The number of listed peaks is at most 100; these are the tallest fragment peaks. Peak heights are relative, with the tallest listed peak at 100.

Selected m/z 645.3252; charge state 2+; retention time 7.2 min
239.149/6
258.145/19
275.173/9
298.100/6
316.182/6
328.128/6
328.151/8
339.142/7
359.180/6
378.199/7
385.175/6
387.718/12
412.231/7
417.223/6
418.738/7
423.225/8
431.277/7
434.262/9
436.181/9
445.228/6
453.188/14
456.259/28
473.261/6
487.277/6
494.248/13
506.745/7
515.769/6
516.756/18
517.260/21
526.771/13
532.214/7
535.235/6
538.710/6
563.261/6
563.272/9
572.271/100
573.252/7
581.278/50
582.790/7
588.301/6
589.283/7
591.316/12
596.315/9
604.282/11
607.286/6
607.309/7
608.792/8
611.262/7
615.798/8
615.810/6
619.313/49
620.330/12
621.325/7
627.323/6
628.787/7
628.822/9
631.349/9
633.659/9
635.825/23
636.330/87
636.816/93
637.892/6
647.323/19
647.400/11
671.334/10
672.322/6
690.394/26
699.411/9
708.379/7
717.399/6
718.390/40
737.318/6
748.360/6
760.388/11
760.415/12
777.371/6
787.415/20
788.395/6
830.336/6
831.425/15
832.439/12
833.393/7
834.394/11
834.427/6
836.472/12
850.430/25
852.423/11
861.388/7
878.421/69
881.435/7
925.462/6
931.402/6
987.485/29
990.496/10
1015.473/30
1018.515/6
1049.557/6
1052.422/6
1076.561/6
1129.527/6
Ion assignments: y2-NH3+ 258.145, y2+ 275.173, y3+ 412.231, b4+ 456.259, b9-H2O++ 563.261, y4+ 572.271, b5+ 619.313, prec-H2O++ 636.330, prec-NH3++ 636.816, y5+ 671.334, a6+ 690.394, b6+ 718.390, y6+ 834.394, a7+ 850.430, b7-NH3+ 861.388, b7+ 878.421, a8+ 987.485, b8+ 1015.473, y8+ 1018.515
First choice: RDLAYVC[Carbamidomethyl]HQK (confidence 0.99)
Chemical formula: C55H88N18O16S
Calculated mass: 1288.6346 Da
Precursor mass error: +0.9 ppm
Explained intensity: 47%
Precursor neutral mass: 1288.636 Da
Order not shown by the fragments: R1-D2, L3-A4, Q9-K10

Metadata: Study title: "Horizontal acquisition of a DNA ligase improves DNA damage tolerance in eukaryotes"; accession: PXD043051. The origin of the sample is Adineta vaga. Experimental condition: material: whole animal soluble protein extract. The protease used was trypsin. Spectra were acquired on timsTOF Pro.